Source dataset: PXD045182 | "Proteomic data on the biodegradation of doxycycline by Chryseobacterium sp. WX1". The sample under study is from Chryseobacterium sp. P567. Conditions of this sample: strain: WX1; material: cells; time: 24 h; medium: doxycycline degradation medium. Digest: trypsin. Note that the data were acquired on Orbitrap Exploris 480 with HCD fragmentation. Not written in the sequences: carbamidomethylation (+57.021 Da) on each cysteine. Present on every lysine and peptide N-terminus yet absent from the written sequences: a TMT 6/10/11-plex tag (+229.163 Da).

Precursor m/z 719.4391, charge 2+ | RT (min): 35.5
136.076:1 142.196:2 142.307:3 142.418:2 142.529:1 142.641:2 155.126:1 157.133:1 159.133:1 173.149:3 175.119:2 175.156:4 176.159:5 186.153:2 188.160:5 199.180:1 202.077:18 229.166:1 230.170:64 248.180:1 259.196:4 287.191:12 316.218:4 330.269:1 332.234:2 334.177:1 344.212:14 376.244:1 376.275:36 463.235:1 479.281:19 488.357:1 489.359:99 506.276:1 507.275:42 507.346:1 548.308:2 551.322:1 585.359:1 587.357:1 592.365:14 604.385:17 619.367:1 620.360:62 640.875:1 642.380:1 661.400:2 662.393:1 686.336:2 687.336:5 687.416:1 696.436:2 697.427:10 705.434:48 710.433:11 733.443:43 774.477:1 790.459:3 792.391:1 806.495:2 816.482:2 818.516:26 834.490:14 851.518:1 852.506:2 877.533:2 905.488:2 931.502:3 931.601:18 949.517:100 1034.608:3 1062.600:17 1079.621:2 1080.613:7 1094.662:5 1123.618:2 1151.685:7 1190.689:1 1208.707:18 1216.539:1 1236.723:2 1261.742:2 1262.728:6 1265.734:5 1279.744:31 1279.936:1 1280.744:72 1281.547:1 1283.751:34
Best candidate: GGYLITDLK (confidence 0.99)
Formula: C61[13C]8H114N12[15N]2O18
Theoretical neutral mass: 1436.8645 Da
Error: -0.6 ppm
Cleavages seen: 8 of 8
Measured neutral mass: 1436.864 Da
Labelled peaks:
imm(Y): 136.076
intact tag: 230.170
a1: 259.196
b1: 287.191
a2: 316.218
internal-GYL: 334.177
b2: 344.212
y1: 376.275
a3: 479.281
y2: 489.359
b3: 507.275
y3-NH3: 587.357
a4: 592.365
y3: 604.385
b4: 620.360
y4-H2O: 687.416
y4: 705.434
precursor-H2O++: 710.433
b5: 733.443
a6: 806.495
b6-H2O: 816.482
y5: 818.516
b6: 834.490
b7-H2O: 931.502
y6: 931.601
b7: 949.517
a8: 1034.608
b8: 1062.600
y7: 1094.662
y8: 1151.685